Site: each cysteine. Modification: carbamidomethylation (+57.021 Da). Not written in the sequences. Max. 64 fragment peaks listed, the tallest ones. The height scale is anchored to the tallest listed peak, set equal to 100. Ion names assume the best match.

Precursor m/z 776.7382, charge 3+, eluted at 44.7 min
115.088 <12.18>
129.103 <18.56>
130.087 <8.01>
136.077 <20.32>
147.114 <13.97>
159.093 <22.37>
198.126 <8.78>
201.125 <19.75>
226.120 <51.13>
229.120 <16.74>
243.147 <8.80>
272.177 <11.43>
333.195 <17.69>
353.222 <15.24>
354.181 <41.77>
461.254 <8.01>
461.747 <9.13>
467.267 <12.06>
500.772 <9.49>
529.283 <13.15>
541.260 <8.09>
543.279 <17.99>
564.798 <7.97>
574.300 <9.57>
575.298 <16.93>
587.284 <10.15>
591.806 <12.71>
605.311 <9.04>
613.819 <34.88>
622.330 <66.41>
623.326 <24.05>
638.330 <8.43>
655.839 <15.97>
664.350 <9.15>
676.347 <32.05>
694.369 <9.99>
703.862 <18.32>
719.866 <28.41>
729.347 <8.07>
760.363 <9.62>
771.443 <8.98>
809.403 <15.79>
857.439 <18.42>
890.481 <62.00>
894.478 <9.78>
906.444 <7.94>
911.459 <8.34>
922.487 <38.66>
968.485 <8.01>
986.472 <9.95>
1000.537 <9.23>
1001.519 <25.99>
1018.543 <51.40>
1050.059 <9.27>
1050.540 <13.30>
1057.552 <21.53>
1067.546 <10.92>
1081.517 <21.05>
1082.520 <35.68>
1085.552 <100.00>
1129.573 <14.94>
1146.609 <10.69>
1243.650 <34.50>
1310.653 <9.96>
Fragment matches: b8 1085.552 | y10^2 622.330 | y7 890.481 | y8 1018.543 | internal-PQ 226.120 | internal-PQQ 354.181 | b7 922.487 | y10-17^2 613.819 | y10 1243.650 | y5 676.347 | b11^2 719.866 | y8-17 1001.519 | b5 623.326 | imm. W 159.093 | a8 1057.552 | imm. Y 136.077 | a2 201.125 | y1-18 129.103 | y11^2 703.862 | b8^2 543.279 | y2 333.195 | y4 575.298 | b2 229.120 | b10^2 655.839 | b6 809.403 | y9-17 1129.573 | y1 147.114 | y16^2 1050.540 | b9^2 591.806 | internal-PQQI 467.267 | b8-18 1067.546 | y9 1146.609 | b10 1310.653 | y6-17 760.363 | y8-18^2 500.772 | y8-18 1000.537 | b7^2 461.747 | b5-18 605.311 | internal-PQ-28 198.126 | y3 461.254 | y1-17 130.087 | y9-18^2 564.798
Sequence: VEKEHWLYPQQITTNQWK - 0.99
Precursor error: +9.8 ppm
Backbone bonds with an ion: 13 of 17
Protein's organism: Homo sapiens

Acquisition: The analysed material came from Homo sapiens. Protein cleavage by trypsin. For these spectra the fragmentation method was HCD.